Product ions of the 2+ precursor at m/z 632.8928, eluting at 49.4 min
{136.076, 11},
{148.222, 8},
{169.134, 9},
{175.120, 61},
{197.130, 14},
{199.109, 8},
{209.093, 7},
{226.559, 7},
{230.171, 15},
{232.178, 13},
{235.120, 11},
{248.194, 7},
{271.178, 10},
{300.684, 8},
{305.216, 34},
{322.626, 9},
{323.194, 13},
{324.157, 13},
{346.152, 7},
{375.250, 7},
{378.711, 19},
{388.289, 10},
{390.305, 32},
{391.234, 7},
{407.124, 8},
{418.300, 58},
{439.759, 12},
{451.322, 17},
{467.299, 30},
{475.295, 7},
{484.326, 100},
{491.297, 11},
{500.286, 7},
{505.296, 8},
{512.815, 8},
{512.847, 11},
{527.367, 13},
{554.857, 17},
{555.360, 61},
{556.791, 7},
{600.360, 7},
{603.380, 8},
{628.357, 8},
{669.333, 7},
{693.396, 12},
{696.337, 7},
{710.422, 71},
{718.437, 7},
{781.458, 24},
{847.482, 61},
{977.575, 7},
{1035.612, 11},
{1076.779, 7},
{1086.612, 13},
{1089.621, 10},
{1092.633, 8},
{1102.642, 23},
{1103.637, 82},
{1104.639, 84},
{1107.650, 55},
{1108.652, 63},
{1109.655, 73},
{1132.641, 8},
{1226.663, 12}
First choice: (+304.21)-IHPEPVIR (near certain)
Molecular formula: C52[13C]7H98N14[15N]2O14; Monoisotopic mass: 1263.7624 Da; Error: +6.8 ppm; Cleavages seen: 6 of 7; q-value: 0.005; Species: Mus musculus; Precursor neutral mass: 1263.771 Da
Assignments:
169.134 PV-CO internal
175.120 y_1
197.130 PV internal
235.120 HP internal
271.178 y_2-NH3
305.216 whole tag
324.157 PEP internal
390.305 a_1
391.234 b_4²⁺
418.300 b_1
439.759 b_5²⁺
467.299 y_4-NH3
484.326 y_4
527.367 a_2
555.360 b_2
693.396 y_6-NH3
710.422 y_6
781.458 b_4
847.482 y_7
977.575 b_6

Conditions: Organism of origin: Mus musculus. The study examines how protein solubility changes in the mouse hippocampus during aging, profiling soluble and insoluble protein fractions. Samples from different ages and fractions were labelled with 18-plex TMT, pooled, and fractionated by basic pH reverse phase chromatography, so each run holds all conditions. The sample: run type: fraction series; material: hippocampus; fraction: 40. Proteins were subjected to digestion with trypsin. Fragmentation: HCD; instrument: Orbitrap Exploris 480.